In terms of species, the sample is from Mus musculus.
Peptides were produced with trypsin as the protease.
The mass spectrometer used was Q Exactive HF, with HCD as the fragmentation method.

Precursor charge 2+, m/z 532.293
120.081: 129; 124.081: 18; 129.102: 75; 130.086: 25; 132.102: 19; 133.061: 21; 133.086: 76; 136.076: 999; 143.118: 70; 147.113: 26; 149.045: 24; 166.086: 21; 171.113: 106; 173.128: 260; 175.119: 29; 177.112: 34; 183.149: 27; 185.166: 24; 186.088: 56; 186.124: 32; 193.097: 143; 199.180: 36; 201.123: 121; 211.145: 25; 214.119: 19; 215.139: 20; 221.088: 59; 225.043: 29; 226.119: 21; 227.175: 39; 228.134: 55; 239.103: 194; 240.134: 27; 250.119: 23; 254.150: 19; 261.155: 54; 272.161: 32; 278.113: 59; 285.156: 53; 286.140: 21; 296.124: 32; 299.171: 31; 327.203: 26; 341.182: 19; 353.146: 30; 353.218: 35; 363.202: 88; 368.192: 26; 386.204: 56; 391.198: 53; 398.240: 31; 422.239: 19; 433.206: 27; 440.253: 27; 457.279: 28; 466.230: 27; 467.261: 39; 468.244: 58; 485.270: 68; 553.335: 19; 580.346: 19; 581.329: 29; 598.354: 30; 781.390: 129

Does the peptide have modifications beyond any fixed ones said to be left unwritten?
No modification to report.

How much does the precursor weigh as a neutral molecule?
1062.571 Da [(m/z − 1.00728) × 2].

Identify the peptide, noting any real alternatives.
SLANVILGGYG [confident, 99%]

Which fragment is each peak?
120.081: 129 none; 124.081: 18 none; 129.102: 75 none; 130.086: 25 none; 132.102: 19 none; 133.061: 21 none; 133.086: 76 none; 136.076: 999 imm Y; 143.118: 70 LG-CO internal; 147.113: 26 none; 149.045: 24 none; 166.086: 21 none; 171.113: 106 LG internal; 173.128: 260 a2; 175.119: 29 none; 177.112: 34 none; 183.149: 27 none; 185.166: 24 none; 186.088: 56 AN internal; 186.124: 32 NV-CO internal; 193.097: 143 none; 199.180: 36 IL-CO internal; 201.123: 121 b2; 211.145: 25 none; 214.119: 19 NV internal; 215.139: 20 none; 221.088: 59 none; 225.043: 29 none; 226.119: 21 none; 227.175: 39 IL internal; 228.134: 55 LGG internal; 239.103: 194 y2; 240.134: 27 none; 250.119: 23 none; 254.150: 19 b3-H2O; 261.155: 54 none; 272.161: 32 b3; 278.113: 59 y3-H2O; 285.156: 53 ANV internal; 286.140: 21 none; 296.124: 32 y3; 299.171: 31 LAN internal; 327.203: 26 NVI internal; 341.182: 19 none; 353.146: 30 y4; 353.218: 35 none; 363.202: 88 none; 368.192: 26 b4-H2O; 386.204: 56 b4; 391.198: 53 LGGY internal; 398.240: 31 LANV internal; 422.239: 19 none; 433.206: 27 none; 440.253: 27 none; 457.279: 28 a5; 466.230: 27 y5; 467.261: 39 b5-H2O; 468.244: 58 b5-NH3; 485.270: 68 b5; 553.335: 19 none; 580.346: 19 b6-H2O; 581.329: 29 b6-NH3; 598.354: 30 b6; 781.390: 129 none

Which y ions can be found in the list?
y2, y3, y4 and y5.

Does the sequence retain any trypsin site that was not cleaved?
Missed sites: 0.

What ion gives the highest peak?
You are looking at imm Y at m/z 136.076, which corresponds to the immonium ion of tyrosine.